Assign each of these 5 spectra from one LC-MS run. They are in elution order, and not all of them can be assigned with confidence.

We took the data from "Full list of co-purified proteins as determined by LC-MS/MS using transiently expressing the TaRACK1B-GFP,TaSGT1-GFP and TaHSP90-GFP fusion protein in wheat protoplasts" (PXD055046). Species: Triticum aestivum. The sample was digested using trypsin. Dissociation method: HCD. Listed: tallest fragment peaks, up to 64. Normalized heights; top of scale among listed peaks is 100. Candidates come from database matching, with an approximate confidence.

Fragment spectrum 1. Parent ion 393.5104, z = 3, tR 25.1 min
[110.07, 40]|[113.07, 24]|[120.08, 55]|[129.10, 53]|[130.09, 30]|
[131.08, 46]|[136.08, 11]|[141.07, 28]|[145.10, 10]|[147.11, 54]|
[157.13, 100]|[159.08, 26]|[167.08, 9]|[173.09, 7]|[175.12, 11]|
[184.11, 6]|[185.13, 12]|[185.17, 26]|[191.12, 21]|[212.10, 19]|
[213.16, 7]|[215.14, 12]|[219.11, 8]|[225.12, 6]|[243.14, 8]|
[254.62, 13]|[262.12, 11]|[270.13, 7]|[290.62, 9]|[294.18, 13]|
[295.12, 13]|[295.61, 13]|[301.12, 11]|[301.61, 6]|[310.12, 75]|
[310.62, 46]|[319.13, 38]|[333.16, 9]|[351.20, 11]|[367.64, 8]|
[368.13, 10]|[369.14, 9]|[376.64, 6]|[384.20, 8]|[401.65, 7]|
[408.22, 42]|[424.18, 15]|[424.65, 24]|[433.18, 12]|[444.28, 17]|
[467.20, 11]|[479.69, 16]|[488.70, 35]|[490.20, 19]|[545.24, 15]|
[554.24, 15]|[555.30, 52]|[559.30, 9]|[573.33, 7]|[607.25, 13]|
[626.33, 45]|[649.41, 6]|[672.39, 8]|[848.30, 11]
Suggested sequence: AIELDPSMHK + a calcium ion in place of two protons (+37.947 Da) (site open) 90%
Measured neutral mass: 1177.509 Da
Peak labels:
[110.07, 40] imm H|[113.07, 24] unassigned|[120.08, 55] unassigned|[129.10, 53] y1-18|[130.09, 30] y1-17|
[131.08, 46] unassigned|[136.08, 11] unassigned|[141.07, 28] unassigned|[145.10, 10] unassigned|[147.11, 54] y1|
[157.13, 100] a2|[159.08, 26] unassigned|[167.08, 9] unassigned|[173.09, 7] unassigned|[175.12, 11] unassigned|
[184.11, 6] unassigned|[185.13, 12] b2|[185.17, 26] unassigned|[191.12, 21] unassigned|[212.10, 19] unassigned|
[213.16, 7] unassigned|[215.14, 12] unassigned|[219.11, 8] unassigned|[225.12, 6] unassigned|[243.14, 8] unassigned|
[254.62, 13] unassigned|[262.12, 11] unassigned|[270.13, 7] unassigned|[290.62, 9] unassigned|[294.18, 13] unassigned|
[295.12, 13] unassigned|[295.61, 13] unassigned|[301.12, 11] unassigned|[301.61, 6] unassigned|[310.12, 75] unassigned|
[310.62, 46] unassigned|[319.13, 38] unassigned|[333.16, 9] unassigned|[351.20, 11] unassigned|[367.64, 8] y6-18^2|
[368.13, 10] y6-17^2|[369.14, 9] unassigned|[376.64, 6] y6^2|[384.20, 8] unassigned|[401.65, 7] unassigned|
[408.22, 42] unassigned|[424.18, 15] y7-18^2|[424.65, 24] unassigned|[433.18, 12] y7^2|[444.28, 17] unassigned|
[467.20, 11] unassigned|[479.69, 16] unassigned|[488.70, 35] y8-18^2|[490.20, 19] unassigned|[545.24, 15] y9-18^2|
[554.24, 15] y9^2|[555.30, 52] unassigned|[559.30, 9] unassigned|[573.33, 7] unassigned|[607.25, 13] unassigned|
[626.33, 45] unassigned|[649.41, 6] unassigned|[672.39, 8] unassigned|[848.30, 11] unassigned

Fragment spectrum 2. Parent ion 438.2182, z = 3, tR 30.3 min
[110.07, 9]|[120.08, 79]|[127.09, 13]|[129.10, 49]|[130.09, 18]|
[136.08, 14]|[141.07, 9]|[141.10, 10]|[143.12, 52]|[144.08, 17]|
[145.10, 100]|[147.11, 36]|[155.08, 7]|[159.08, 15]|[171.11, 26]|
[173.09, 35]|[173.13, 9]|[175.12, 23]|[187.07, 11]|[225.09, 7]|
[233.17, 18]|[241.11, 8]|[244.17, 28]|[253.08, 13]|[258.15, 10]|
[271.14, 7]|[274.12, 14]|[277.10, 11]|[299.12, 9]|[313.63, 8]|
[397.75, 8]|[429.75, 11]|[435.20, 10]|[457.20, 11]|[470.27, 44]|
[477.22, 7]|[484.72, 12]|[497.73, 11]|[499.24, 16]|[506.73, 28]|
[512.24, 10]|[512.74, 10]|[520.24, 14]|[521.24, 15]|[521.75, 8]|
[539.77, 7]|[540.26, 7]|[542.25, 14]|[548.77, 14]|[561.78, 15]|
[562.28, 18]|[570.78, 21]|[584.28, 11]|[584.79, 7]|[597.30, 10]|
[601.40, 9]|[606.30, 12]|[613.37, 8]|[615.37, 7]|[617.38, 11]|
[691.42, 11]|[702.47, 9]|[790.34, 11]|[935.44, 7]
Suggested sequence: TAVATDTILNQK + a calcium ion in place of two protons (+37.947 Da) (site open) 40%
Measured neutral mass: 1311.633 Da
Peak labels:
[110.07, 9] unassigned|[120.08, 79] unassigned|[127.09, 13] unassigned|[129.10, 49] y1-18|[130.09, 18] y1-17|
[136.08, 14] unassigned|[141.07, 9] unassigned|[141.10, 10] unassigned|[143.12, 52] unassigned|[144.08, 17] unassigned|
[145.10, 100] a2|[147.11, 36] y1|[155.08, 7] b2-18|[159.08, 15] unassigned|[171.11, 26] unassigned|
[173.09, 35] b2|[173.13, 9] unassigned|[175.12, 23] unassigned|[187.07, 11] unassigned|[225.09, 7] unassigned|
[233.17, 18] unassigned|[241.11, 8] unassigned|[244.17, 28] a3|[253.08, 13] unassigned|[258.15, 10] y2-17|
[271.14, 7] unassigned|[274.12, 14] unassigned|[277.10, 11] unassigned|[299.12, 9] unassigned|[313.63, 8] unassigned|
[397.75, 8] unassigned|[429.75, 11] unassigned|[435.20, 10] unassigned|[457.20, 11] unassigned|[470.27, 44] unassigned|
[477.22, 7] y8-17^2|[484.72, 12] unassigned|[497.73, 11] unassigned|[499.24, 16] unassigned|[506.73, 28] unassigned|
[512.24, 10] y9-18^2|[512.74, 10] y9-17^2|[520.24, 14] unassigned|[521.24, 15] unassigned|[521.75, 8] unassigned|
[539.77, 7] unassigned|[540.26, 7] unassigned|[542.25, 14] unassigned|[548.77, 14] unassigned|[561.78, 15] y10-18^2|
[562.28, 18] y10-17^2|[570.78, 21] y10^2|[584.28, 11] unassigned|[584.79, 7] unassigned|[597.30, 10] y11-18^2|
[601.40, 9] unassigned|[606.30, 12] y11^2|[613.37, 8] unassigned|[615.37, 7] unassigned|[617.38, 11] unassigned|
[691.42, 11] unassigned|[702.47, 9] unassigned|[790.34, 11] unassigned|[935.44, 7] unassigned

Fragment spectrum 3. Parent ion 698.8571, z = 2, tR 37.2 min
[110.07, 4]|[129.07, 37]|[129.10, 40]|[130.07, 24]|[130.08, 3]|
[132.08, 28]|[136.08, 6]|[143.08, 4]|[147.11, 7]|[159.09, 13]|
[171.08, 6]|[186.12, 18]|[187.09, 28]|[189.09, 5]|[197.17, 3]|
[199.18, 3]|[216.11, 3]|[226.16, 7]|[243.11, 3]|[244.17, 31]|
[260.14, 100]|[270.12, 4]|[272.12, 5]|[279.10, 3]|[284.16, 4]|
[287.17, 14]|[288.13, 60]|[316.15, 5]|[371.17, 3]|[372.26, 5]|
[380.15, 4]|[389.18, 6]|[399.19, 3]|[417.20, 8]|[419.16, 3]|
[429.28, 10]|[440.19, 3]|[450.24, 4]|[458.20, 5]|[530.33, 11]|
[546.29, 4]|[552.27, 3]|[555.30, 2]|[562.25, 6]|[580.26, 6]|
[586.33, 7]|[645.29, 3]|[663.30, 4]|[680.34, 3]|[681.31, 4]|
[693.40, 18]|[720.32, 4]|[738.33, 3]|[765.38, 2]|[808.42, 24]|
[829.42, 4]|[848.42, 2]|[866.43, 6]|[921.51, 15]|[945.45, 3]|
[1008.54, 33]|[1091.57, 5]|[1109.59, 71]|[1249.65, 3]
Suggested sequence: TWTSLDYTGKPK 99%
Precursor mass error: -2.7 ppm
Measured neutral mass: 1395.700 Da
Order taken from the database: T1-W2
Peak labels:
[110.07, 4] unassigned|[129.07, 37] unassigned|[129.10, 40] y1-18|[130.07, 24] unassigned|[130.08, 3] y1-17|
[132.08, 28] unassigned|[136.08, 6] imm Y|[143.08, 4] unassigned|[147.11, 7] y1|[159.09, 13] imm W|
[171.08, 6] internal TS-18|[186.12, 18] internal GK|[187.09, 28] unassigned|[189.09, 5] internal TS|[197.17, 3] unassigned|
[199.18, 3] unassigned|[216.11, 3] unassigned|[226.16, 7] y2-18|[243.11, 3] unassigned|[244.17, 31] y2|
[260.14, 100] a2|[270.12, 4] b2-18|[272.12, 5] unassigned|[279.10, 3] internal DY|[284.16, 4] unassigned|
[287.17, 14] internal TGK|[288.13, 60] b2|[316.15, 5] internal SLD|[371.17, 3] b3-18|[372.26, 5] y3|
[380.15, 4] internal DYT|[389.18, 6] b3|[399.19, 3] unassigned|[417.20, 8] internal TSLD|[419.16, 3] unassigned|
[429.28, 10] y4|[440.19, 3] unassigned|[450.24, 4] internal YTGK|[458.20, 5] b4-18|[530.33, 11] y5|
[546.29, 4] y10-18^2|[552.27, 3] unassigned|[555.30, 2] y10^2|[562.25, 6] unassigned|[580.26, 6] unassigned|
[586.33, 7] unassigned|[645.29, 3] unassigned|[663.30, 4] unassigned|[680.34, 3] unassigned|[681.31, 4] unassigned|
[693.40, 18] y6|[720.32, 4] unassigned|[738.33, 3] unassigned|[765.38, 2] unassigned|[808.42, 24] y7|
[829.42, 4] unassigned|[848.42, 2] unassigned|[866.43, 6] unassigned|[921.51, 15] y8|[945.45, 3] unassigned|
[1008.54, 33] y9|[1091.57, 5] y10-18|[1109.59, 71] y10|[1249.65, 3] unassigned

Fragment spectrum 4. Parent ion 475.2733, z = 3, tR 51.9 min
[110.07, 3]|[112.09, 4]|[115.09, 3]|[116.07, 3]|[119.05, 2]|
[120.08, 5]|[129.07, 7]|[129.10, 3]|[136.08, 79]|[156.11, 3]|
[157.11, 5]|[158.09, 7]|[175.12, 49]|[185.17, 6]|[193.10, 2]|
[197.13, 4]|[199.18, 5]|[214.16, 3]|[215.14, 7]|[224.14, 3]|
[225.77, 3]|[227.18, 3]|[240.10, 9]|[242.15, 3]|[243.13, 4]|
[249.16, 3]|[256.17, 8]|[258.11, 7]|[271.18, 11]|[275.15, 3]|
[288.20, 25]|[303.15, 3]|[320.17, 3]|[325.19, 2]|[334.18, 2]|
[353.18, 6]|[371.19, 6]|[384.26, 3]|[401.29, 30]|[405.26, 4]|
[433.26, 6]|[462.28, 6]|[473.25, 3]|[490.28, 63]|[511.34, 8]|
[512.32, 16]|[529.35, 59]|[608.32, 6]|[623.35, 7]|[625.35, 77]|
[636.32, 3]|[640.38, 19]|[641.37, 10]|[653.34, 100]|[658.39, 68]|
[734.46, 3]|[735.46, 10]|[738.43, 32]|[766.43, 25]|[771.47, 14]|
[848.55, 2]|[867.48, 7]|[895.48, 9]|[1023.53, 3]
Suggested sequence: RYLGYLEQLLR 99%
Precursor mass error: -0.2 ppm
Taxon: Bos taurus
Measured neutral mass: 1422.798 Da
Order taken from the database: R1-Y2
Peak labels:
[110.07, 3] unassigned|[112.09, 4] imm R-17|[115.09, 3] unassigned|[116.07, 3] unassigned|[119.05, 2] unassigned|
[120.08, 5] unassigned|[129.07, 7] unassigned|[129.10, 3] unassigned|[136.08, 79] imm Y|[156.11, 3] unassigned|
[157.11, 5] y1-18|[158.09, 7] y1-17|[175.12, 49] y1|[185.17, 6] unassigned|[193.10, 2] unassigned|
[197.13, 4] unassigned|[199.18, 5] internal LL-28|[214.16, 3] internal QL-28|[215.14, 7] internal LE-28|[224.14, 3] unassigned|
[225.77, 3] unassigned|[227.18, 3] internal LL|[240.10, 9] internal EQ-18|[242.15, 3] internal QL|[243.13, 4] internal LE|
[249.16, 3] unassigned|[256.17, 8] unassigned|[258.11, 7] internal EQ|[271.18, 11] y2-17|[275.15, 3] unassigned|
[288.20, 25] y2|[303.15, 3] b2-17|[320.17, 3] b2|[325.19, 2] unassigned|[334.18, 2] internal YLG|
[353.18, 6] internal LEQ-18|[371.19, 6] internal LEQ|[384.26, 3] y3-17|[401.29, 30] y3|[405.26, 4] a3|
[433.26, 6] b3|[462.28, 6] a4|[473.25, 3] b4-17|[490.28, 63] b4|[511.34, 8] y4-18|
[512.32, 16] y4-17|[529.35, 59] y4|[608.32, 6] unassigned|[623.35, 7] unassigned|[625.35, 77] b10^2|
[636.32, 3] b5-17|[640.38, 19] y5-18|[641.37, 10] unassigned|[653.34, 100] b5|[658.39, 68] y5|
[734.46, 3] unassigned|[735.46, 10] unassigned|[738.43, 32] a6|[766.43, 25] b6|[771.47, 14] y6|
[848.55, 2] unassigned|[867.48, 7] a7|[895.48, 9] b7|[1023.53, 3] b8

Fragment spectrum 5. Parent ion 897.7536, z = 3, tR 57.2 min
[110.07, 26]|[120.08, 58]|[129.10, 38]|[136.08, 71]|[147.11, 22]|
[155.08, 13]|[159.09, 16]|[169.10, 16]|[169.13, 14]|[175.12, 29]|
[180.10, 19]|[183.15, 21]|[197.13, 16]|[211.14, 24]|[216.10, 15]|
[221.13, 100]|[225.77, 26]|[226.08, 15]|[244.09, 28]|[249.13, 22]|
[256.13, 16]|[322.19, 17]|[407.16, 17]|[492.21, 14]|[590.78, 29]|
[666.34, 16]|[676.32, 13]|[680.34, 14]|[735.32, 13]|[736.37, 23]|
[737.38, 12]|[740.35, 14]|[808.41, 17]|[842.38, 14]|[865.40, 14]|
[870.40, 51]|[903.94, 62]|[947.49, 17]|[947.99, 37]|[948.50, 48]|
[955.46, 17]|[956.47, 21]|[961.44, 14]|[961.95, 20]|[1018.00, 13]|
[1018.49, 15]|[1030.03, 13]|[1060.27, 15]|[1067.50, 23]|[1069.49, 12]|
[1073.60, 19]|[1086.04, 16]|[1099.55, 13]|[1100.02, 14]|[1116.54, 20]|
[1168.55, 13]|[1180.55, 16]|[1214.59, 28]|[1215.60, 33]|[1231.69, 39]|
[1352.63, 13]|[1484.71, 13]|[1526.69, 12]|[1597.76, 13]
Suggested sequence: TFNEYLDPLASSHFTTEGEVEFR selected as M+2 99%
Measured neutral mass: 2690.239 Da (M+2 peak)
Order taken from the database: T1-F2, N3-E4, P8-S12, G18-E21
Peak labels:
[110.07, 26] imm H|[120.08, 58] imm F|[129.10, 38] unassigned|[136.08, 71] imm Y|[147.11, 22] unassigned|
[155.08, 13] unassigned|[159.09, 16] unassigned|[169.10, 16] unassigned|[169.13, 14] unassigned|[175.12, 29] y1|
[180.10, 19] unassigned|[183.15, 21] unassigned|[197.13, 16] unassigned|[211.14, 24] unassigned|[216.10, 15] unassigned|
[221.13, 100] a2|[225.77, 26] unassigned|[226.08, 15] unassigned|[244.09, 28] unassigned|[249.13, 22] b2|
[256.13, 16] unassigned|[322.19, 17] y2|[407.16, 17] internal NEY|[492.21, 14] b4|[590.78, 29] unassigned|
[666.34, 16] unassigned|[676.32, 13] y11^2|[680.34, 14] unassigned|[735.32, 13] unassigned|[736.37, 23] y6|
[737.38, 12] unassigned|[740.35, 14] unassigned|[808.41, 17] unassigned|[842.38, 14] unassigned|[865.40, 14] y7|
[870.40, 51] unassigned|[903.94, 62] y16^2|[947.49, 17] unassigned|[947.99, 37] unassigned|[948.50, 48] unassigned|
[955.46, 17] unassigned|[956.47, 21] unassigned|[961.44, 14] y17^2|[961.95, 20] y17^2 iso1|[1018.00, 13] y18^2|
[1018.49, 15] unassigned|[1030.03, 13] unassigned|[1060.27, 15] unassigned|[1067.50, 23] y9|[1069.49, 12] unassigned|
[1073.60, 19] unassigned|[1086.04, 16] unassigned|[1099.55, 13] unassigned|[1100.02, 14] unassigned|[1116.54, 20] unassigned|
[1168.55, 13] unassigned|[1180.55, 16] unassigned|[1214.59, 28] y10|[1215.60, 33] unassigned|[1231.69, 39] unassigned|
[1352.63, 13] unassigned|[1484.71, 13] unassigned|[1526.69, 12] unassigned|[1597.76, 13] unassigned